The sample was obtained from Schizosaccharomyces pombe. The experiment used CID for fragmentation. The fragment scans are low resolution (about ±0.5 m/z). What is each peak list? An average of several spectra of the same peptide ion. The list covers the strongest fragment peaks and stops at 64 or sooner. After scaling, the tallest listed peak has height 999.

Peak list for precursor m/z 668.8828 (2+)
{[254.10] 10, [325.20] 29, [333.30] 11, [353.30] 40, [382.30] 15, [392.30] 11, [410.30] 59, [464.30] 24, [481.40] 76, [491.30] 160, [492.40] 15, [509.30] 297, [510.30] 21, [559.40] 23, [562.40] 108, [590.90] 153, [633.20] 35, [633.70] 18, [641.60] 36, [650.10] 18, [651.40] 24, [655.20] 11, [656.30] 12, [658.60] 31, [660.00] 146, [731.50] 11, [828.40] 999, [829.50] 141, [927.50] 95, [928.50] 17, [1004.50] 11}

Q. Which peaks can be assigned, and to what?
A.
b5	410.30
y9^2+	464.30
a6	481.40
b6-H2O	491.30
b6-H2O iso1	492.40
b6	509.30
b6 iso1	510.30
y5	559.40
y11^2+	562.40
y12^2+	590.90
prec-H2O^2+	660.00
y8	828.40
y8 iso1	829.50
y9	927.50
y9 iso1	928.50

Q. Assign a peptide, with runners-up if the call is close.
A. GVGPVVPGDILSAR
Estimated confidence: 99%
Close rivals: -

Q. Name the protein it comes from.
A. Oxaloacetate tautomerase oaa1, mitochondrial (oaa1, Q9P7L4), residues 186 to 199.

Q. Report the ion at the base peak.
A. m/z 828.40 corresponds to y8, i.e. the last 8 residues (PGDILSAR), charge 1+.